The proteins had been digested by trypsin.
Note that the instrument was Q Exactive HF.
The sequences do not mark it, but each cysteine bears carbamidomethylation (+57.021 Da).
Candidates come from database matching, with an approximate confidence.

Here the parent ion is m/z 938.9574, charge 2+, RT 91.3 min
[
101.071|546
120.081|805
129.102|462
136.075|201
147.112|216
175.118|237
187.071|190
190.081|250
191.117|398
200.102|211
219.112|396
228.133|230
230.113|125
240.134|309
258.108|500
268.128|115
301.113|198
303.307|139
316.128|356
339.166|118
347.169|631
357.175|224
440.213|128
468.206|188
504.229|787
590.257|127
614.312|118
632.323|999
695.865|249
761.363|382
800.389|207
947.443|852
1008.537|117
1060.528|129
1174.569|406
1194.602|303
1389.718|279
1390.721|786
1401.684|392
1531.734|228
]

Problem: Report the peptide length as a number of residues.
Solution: Peptide length = 17 residues.

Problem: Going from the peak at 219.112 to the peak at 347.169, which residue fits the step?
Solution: The interval measures 128.057 and matches glutamine (Q), residue mass 128.059.

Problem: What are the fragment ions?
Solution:
m/z 504.229: y5
m/z 632.323: y6
m/z 761.363: y7
m/z 947.443: y8
m/z 1060.528: y9
m/z 1174.569: y10
m/z 1401.684: y13
m/z 219.112: b2
m/z 347.169: b3
m/z 590.257: b6
m/z 614.312: y6-H2O
m/z 191.117: a2
m/z 187.071: int(EG)
m/z 200.102: int(AQ)
m/z 228.133: int(IN)
m/z 230.113: int(QE-CO)
m/z 258.108: int(QE)
m/z 316.128: int(WE)
m/z 357.175: int(EGGI)
m/z 101.071: imm. Q
m/z 120.081: imm. F

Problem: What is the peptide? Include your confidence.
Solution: FAQEGGINLWEKPSTAE
Probability: 99%
Could also be: nothing close

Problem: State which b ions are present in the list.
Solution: b2, b3 and b6.

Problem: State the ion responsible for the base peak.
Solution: m/z 632.323: y6, the last 6 residues (KPSTAE), charge 1+.

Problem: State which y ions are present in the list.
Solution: y5, y6, y7, y8, y9, y10 and y13.